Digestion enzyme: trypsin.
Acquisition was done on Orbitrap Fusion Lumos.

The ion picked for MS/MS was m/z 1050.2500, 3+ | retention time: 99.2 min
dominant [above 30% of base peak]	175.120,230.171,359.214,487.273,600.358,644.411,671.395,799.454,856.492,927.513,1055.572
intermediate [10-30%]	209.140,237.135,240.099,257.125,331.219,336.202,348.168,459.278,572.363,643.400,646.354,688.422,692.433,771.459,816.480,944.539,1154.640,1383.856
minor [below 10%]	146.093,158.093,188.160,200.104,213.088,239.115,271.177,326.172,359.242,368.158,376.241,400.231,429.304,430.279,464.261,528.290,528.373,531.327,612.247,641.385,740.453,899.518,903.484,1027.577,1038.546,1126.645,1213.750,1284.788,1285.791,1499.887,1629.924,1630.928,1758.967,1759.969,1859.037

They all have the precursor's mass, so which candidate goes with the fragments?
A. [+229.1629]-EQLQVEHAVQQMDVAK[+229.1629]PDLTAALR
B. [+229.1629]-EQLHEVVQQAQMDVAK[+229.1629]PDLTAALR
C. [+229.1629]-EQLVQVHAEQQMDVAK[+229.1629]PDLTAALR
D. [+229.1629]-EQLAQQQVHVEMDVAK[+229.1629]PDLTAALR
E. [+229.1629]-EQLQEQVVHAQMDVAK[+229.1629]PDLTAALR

D

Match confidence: very strong, 99%
Peak assignments:
| m/z | ion |
|---|---|
| 644.411 | y6+ |
| 230.171 | tag ion |
| 671.395 | b4+ |
| 487.273 | b2+ |
| 600.358 | b3+ |
| 799.454 | b5+ |
| 856.492 | y8+ |
| 1055.572 | b7+ |
| 927.513 | b6+ |
| 359.214 | b1+ |
| 175.120 | y1+ |
| 1154.640 | b8+ |
| 572.363 | a3+ |
| 237.135 | int(VH) |
| 257.125 | int(QQ) |
| 331.219 | a1+ |
| 209.140 | int(VH-CO) |
| 336.202 | int(VHV) |
| 459.278 | a2+ |
| 1383.856 | y11+ |
| 643.400 | a4+ |
| 646.354 | b9++ |
| 692.433 | y11++ |
| 771.459 | a5+ |
| 1027.577 | a7+ |
| 200.104 | int(AQ) |
| 1759.969 | y14+ isotope |
| 464.261 | int(QVHV) |
| 1285.791 | y10+ isotope |
| 1284.788 | y10+ |
| 899.518 | a6+ |
| 271.177 | y2-NH3+ |
| 430.279 | y4+ |
| 531.327 | y5+ |
| 158.093 | y1-NH3+ |
| 1758.967 | y14+ |
| 528.373 | int(VAK[+229.1629]) |
| 1630.928 | y13+ isotope |
| 429.304 | int(AK[+229.1629]) |
| 1126.645 | a8+ |
| 1038.546 | b7-NH3+ |
| 213.088 | int(PD) |
| 1213.750 | y9+ |
| 359.242 | y3+ |
| 1629.924 | y13+ |
| 326.172 | int(PDL) |
| 641.385 | int(AK[+229.1629]PD) |